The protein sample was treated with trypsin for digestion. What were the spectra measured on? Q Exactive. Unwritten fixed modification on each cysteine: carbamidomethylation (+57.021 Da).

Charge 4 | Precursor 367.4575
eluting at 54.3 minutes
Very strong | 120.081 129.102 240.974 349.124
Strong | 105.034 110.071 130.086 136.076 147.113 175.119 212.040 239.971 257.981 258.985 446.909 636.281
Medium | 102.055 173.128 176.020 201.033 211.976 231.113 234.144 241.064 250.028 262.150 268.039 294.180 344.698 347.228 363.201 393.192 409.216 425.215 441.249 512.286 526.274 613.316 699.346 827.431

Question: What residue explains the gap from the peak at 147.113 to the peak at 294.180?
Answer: The gap comes to 147.067. The residue that fits is phenylalanine (F), residue mass 147.068.

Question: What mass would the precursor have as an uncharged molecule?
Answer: 1465.801 Da; that is (m/z − 1.00728) times 4.

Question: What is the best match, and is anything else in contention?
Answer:
  KIARDEGGKAFFK, near certain

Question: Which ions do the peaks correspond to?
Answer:
* 102.055 = Imm-E
* 120.081 = Imm-F
* 129.102 = y1-H2O
* 130.086 = y1-NH3
* 147.113 = y1
* 294.180 = y2
* 363.201 = precursor-NH3++++
* 409.216 = y11+++
* 441.249 = y3
* 446.909 = y12+++
* 512.286 = y4
* 613.316 = y11++
* 827.431 = b8

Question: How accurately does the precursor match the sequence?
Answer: m/z calculated: 367.4583. Resulting error: -2.2 ppm.

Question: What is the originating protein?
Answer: ADP/ATP translocase 2 (SLC25A5, P05141, Homo sapiens), residues 260 to 272.

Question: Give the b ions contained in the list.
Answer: b8.